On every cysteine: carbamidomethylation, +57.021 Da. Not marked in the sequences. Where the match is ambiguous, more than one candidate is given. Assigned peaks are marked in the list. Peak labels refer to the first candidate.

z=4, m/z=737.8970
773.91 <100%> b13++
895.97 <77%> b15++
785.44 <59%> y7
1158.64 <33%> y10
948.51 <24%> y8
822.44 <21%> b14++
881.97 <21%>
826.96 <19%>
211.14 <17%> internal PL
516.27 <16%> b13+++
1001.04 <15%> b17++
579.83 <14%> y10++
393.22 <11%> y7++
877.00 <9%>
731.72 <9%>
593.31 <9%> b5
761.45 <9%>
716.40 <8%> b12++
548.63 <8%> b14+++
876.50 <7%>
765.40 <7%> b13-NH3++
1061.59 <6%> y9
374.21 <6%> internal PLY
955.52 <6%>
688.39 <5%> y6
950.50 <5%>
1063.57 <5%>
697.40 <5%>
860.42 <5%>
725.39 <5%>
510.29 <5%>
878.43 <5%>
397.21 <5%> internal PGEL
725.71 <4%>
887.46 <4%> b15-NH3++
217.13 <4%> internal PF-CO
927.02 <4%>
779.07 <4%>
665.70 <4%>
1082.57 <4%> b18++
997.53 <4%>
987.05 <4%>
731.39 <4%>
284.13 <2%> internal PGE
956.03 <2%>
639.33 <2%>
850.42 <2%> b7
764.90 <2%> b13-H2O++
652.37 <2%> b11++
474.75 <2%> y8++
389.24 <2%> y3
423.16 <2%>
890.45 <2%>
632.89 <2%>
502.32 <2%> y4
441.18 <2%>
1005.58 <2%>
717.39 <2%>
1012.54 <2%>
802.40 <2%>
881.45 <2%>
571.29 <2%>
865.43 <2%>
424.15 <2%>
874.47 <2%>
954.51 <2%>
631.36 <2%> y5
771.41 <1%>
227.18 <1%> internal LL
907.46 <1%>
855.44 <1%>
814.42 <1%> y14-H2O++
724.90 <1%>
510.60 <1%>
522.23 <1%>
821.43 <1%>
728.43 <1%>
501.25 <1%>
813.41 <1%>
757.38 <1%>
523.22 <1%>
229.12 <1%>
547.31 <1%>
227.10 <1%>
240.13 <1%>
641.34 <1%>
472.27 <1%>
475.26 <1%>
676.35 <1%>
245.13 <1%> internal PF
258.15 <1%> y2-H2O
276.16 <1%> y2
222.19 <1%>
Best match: LRHADQEIRLAQDPFPLYPGELLEK, confident
Theoretical neutral mass: 2947.5556 Da | Precursor mass error: +1.1 ppm | Backbone bonds with an ion: 15 of 24 | Protein: Major vault protein (Mvp, Q9EQK5) | Species: Mus musculus | Order taken from the database: L1-D5, Q6-E7, I8-A11, E24-K25

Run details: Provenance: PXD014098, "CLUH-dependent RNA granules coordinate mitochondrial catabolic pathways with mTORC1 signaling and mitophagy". Taxonomy: Mus musculus. Sample details: material: primary hepatocytes; genotype: liver-specific Cluh knockout. Protease used: trypsin. The instrument in this experiment was Q Exactive; ions were fragmented by HCD.